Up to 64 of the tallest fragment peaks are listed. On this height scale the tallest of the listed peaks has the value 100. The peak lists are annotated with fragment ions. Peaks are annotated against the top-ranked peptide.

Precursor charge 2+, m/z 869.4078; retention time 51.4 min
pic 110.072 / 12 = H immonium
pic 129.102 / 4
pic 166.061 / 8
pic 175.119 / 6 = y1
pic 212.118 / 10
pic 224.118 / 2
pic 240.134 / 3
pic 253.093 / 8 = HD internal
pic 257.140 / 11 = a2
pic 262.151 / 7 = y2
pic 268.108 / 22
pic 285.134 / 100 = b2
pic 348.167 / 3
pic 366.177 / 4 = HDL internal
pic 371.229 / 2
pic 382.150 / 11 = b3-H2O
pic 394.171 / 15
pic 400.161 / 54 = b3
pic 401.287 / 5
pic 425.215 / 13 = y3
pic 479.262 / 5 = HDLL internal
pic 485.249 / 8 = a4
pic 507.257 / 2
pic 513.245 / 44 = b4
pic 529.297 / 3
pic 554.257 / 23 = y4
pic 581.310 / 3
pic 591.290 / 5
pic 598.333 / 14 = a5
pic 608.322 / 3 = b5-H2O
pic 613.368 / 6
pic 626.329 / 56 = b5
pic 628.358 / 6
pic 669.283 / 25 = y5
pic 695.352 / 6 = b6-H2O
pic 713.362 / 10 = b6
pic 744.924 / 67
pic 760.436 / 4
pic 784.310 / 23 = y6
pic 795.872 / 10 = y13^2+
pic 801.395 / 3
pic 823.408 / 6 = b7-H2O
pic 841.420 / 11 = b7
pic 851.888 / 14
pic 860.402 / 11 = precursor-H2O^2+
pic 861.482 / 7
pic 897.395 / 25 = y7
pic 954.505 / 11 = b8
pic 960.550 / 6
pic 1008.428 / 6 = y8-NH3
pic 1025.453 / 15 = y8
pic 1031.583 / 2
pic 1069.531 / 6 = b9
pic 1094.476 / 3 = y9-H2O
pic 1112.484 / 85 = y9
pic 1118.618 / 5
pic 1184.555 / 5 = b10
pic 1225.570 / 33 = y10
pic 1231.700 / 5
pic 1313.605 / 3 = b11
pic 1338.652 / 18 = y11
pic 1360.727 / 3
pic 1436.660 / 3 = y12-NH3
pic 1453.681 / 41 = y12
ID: FHDLLSQLDDQ[Deamidated]YSR [high]
Elemental formula: C76H112N20O27 | Precursor mass error: +0.3 ppm | Matched intensity: 77% | Bonds covered: 13 of 13 | Source protein: Signal transducer and activator of transcription 1-alpha/beta (STAT1, P42224) | Position in protein: 57-70 | Residues the ladder does not order: none

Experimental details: The material is from Homo sapiens. The sample was digested using trypsin. Fragmented using HCD.